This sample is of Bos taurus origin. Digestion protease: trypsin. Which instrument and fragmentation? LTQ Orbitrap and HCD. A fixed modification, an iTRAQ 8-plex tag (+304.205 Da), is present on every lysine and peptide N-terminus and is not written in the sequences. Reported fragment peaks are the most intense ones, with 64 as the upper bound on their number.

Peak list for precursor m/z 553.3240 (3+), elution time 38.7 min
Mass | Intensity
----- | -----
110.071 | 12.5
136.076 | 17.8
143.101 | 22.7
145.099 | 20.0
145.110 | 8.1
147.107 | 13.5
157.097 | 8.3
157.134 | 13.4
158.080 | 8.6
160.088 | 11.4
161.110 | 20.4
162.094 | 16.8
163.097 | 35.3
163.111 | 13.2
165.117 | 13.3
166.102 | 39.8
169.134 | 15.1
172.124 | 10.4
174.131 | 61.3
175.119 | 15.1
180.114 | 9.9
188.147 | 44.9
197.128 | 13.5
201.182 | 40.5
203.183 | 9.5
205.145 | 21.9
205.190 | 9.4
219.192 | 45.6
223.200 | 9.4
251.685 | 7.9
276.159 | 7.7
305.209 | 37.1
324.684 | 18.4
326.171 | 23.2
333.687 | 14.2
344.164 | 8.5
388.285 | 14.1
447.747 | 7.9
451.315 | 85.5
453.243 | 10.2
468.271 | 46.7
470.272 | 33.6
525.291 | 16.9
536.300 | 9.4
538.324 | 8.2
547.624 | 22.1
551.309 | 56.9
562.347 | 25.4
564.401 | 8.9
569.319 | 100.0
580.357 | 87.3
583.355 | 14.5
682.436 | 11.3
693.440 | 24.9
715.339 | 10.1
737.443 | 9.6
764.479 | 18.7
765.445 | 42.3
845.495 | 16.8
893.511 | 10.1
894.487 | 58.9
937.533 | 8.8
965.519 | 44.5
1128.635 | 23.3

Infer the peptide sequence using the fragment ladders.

Precursor m/z = 553.3240, charge = 3+, neutral mass = 1656.950 Da.

y ladder as read from the C-terminus, with water plus a proton (19.018) as the base:
y1 451.315: +432.297 = K(+304.21)
y2 580.357: +129.042 = E
y3 693.440: +113.083 = L/I
y4 764.479: +71.039 = A
y5 893.511: +129.032 = E
From the last y ion to the whole peptide (MH+): 764.45 = residues not identified by this step

We read the b series from the N-terminus, starting from a proton (1.007):
b1 468.271: +467.264 = Y with the terminal +304.21
b2 569.319: +101.048 = T
b4 765.445: +196.126 = a gap, perhaps P + V
b5 894.487: +129.042 = E
b6 965.519: +71.032 = A
Remaining mass between the last b ion and MH+ - H2O: 674.43 = residues not identified by this step

So far the sequence reads YT<gap 196.126>EALEK, with masses in place of the unread parts. Each L may be isoleucine.

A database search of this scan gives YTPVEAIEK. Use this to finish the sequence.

Gap 196.126 -> PV (196.121)
The peptide's calculated mass is 1656.955 Da.

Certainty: 99%
Identified fragments: 136.076 (Imm-Y), 169.134 (PV-CO internal), 197.128 (PV internal), 305.209 (intact tag), 326.171 (PVE internal), 451.315 (y1), 468.271 (b1), 551.309 (b2-H2O), 562.347 (y2-H2O), 569.319 (b2), 580.357 (y2), 693.440 (y3), 737.443 (a4), 764.479 (y4), 765.445 (b4), 893.511 (y5), 894.487 (b5), 965.519 (b6)